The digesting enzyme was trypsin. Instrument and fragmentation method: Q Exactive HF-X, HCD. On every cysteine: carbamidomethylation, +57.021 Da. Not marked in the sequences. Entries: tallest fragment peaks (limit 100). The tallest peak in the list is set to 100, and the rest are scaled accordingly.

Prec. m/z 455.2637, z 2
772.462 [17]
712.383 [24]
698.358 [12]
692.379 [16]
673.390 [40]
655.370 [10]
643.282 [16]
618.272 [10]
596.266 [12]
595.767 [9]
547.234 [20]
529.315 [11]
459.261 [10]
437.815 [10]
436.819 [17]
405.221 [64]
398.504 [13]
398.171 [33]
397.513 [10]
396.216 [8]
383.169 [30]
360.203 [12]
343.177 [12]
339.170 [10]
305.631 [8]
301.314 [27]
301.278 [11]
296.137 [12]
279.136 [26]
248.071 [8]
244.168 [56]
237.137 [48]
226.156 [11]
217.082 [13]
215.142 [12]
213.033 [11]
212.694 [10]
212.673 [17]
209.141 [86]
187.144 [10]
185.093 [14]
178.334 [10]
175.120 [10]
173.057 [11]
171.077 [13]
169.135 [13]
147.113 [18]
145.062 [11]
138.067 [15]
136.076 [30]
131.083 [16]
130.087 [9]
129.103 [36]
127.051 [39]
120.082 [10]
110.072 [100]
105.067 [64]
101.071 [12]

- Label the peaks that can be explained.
  101.071: Q immonium | 110.072: H immonium | 129.103: y1-H2O+ | 130.087: y1-NH3+ | 147.113: y1+ | 209.141: a2+ | 226.156: y2-H2O+ | 237.137: b2+ | 244.168: y2+ | 459.261: y4+ | 673.390: y6+ | 772.462: y7+

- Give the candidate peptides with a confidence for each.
  HVTLSQPK
Probability: 0.98

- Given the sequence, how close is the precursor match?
  m/z calculated: 455.2613. Resulting error: +5.4 ppm.

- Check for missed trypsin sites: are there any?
  Missed sites: 0.

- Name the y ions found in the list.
  y1, y2, y4, y6 and y7.